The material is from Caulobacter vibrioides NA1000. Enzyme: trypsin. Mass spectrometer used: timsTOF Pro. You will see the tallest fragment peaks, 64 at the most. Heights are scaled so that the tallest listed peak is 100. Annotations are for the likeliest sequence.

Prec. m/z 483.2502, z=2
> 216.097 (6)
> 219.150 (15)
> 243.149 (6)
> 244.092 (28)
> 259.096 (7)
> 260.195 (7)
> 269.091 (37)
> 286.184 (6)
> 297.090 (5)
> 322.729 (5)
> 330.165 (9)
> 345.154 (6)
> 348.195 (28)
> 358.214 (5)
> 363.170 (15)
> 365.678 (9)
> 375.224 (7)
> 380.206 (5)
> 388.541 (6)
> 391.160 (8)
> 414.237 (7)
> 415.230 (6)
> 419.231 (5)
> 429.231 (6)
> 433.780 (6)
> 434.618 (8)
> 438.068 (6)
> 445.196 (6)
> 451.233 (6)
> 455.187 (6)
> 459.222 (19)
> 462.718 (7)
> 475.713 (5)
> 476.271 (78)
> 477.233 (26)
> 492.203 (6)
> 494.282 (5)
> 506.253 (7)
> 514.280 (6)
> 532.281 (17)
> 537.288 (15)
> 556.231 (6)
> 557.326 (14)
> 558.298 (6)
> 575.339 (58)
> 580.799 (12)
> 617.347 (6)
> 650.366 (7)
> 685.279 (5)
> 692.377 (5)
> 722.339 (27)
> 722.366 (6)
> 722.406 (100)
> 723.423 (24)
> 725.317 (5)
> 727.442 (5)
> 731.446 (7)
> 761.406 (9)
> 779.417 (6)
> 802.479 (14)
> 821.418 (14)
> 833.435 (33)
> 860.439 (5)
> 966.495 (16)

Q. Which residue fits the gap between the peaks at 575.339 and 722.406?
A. They sit 147.067 apart, and that matches phenylalanine (F) (residue mass 147.068).

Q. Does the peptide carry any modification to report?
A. Modifications to report: none.

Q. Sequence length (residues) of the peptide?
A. 8 residues long.

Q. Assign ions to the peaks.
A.
- 216.097: a2
- 244.092: b2
- 330.165: int. VTE
- 363.170: a3
- 375.224: y3
- 391.160: b3
- 429.231: int. VTEV
- 476.271: y4
- 477.233: int. FVTE
- 557.326: y5-H2O
- 575.339: y5
- 722.406: y6
- 833.435: y7-NH3

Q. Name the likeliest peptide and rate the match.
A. DQFVTEVK
Estimated confidence: high

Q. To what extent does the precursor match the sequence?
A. Calc. m/z 483.2506, error -0.7 ppm.

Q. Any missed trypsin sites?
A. No.